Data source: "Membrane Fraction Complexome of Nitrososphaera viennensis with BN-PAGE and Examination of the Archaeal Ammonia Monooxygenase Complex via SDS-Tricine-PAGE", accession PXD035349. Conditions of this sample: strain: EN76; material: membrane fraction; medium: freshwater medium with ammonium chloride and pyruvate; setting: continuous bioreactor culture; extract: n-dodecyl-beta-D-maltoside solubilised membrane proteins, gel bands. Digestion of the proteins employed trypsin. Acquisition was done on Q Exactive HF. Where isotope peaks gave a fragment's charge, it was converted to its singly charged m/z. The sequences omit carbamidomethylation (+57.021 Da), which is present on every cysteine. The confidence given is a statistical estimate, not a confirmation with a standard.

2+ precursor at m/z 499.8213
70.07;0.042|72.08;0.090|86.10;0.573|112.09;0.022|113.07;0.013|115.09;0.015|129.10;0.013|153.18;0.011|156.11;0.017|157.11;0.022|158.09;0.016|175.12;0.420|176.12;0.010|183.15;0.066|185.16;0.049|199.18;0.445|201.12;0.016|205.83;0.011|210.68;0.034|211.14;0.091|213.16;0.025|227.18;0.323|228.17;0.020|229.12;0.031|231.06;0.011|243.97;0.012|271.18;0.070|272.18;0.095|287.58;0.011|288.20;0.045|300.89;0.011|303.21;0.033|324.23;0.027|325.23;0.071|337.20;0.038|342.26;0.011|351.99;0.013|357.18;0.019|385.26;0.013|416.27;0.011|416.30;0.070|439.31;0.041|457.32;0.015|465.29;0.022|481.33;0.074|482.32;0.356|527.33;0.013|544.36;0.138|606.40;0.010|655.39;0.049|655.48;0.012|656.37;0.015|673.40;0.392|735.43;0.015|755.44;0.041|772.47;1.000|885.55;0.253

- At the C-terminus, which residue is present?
  R = arginine.

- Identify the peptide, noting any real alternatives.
  LLVEQIKR
ID confidence: 99%

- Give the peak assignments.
  72.08 immonium V; 86.10 immonium L/I; 112.09 immonium R-NH3; 157.11 y1-H2O; 158.09 y1-NH3; 175.12 y1; 185.16 int. LV-CO; 199.18 a2; 201.12 int. VE-CO; 213.16 int. LV; 227.18 b2; 229.12 int. VE; 303.21 y2; 337.20 y5++; 357.18 int. VEQ; 416.30 y3; 527.33 y4-NH3; 544.36 y4; 655.39 y5-H2O; 656.37 y5-NH3; 673.40 y5; 755.44 y6-NH3; 772.47 y6; 885.55 y7

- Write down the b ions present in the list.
  b2.

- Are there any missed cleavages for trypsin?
  After K7; 1 in total.